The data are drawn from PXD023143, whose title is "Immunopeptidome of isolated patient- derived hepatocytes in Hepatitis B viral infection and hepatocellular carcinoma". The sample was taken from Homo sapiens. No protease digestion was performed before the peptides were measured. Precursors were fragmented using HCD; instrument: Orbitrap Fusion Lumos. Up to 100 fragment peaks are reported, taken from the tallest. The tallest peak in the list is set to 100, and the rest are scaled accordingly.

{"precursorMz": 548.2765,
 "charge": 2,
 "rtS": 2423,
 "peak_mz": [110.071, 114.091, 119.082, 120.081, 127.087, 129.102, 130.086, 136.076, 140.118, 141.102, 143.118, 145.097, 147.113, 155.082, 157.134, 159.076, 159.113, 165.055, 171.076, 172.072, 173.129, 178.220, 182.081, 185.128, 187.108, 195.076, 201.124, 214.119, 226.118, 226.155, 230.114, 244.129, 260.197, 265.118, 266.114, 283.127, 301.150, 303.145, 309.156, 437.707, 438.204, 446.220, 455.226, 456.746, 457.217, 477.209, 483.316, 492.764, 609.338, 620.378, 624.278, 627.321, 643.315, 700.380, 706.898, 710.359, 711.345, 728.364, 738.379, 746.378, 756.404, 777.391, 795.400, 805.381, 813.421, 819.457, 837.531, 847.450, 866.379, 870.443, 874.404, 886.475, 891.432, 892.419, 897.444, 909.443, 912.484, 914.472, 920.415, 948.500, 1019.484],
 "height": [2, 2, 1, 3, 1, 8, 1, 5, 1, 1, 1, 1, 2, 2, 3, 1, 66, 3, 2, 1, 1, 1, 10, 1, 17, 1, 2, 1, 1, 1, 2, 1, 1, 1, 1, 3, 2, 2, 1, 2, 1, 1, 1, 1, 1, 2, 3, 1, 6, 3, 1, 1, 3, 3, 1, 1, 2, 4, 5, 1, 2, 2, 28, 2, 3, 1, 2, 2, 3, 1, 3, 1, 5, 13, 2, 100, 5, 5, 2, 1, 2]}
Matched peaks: 182.081 y(1) +Y; 283.127 y(2) +T; 609.338 y(5) +RLG; 738.379 y(6) +E; 795.400 y(7) +G; 909.443 y(8) +N; 455.226 y(8)++; 187.108 b(2) +SV; 301.150 b(3) +N; 643.315 b(6) +GER; 756.404 b(7) +L; 813.421 b(8) +G; 914.472 b(9) +T; 265.118 y(2)-H2O; 777.391 y(7)-H2O; 891.432 y(8)-H2O; 892.419 y(8)-NH3; 446.220 y(8)-H2O++; 897.444 b(9)-NH3; 159.113 a(2); 886.475 a(9); 159.076 int(GT); 172.072 int(NG); 214.119 int(VN); 457.217 int(NGER); 136.076 immonium Y
Best hit: SVNGERLGTY
Certainty: high
Lower-ranked matches: -
PTMs: none
Formula: C46H74N14O17
Calculated mass: 1094.5356 Da
Bond coverage: 8 of 9
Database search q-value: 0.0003
Protein match: Eukaryotic translation initiation factor 3 subunit I (EIF3I, Q13347)
Taxon: Homo sapiens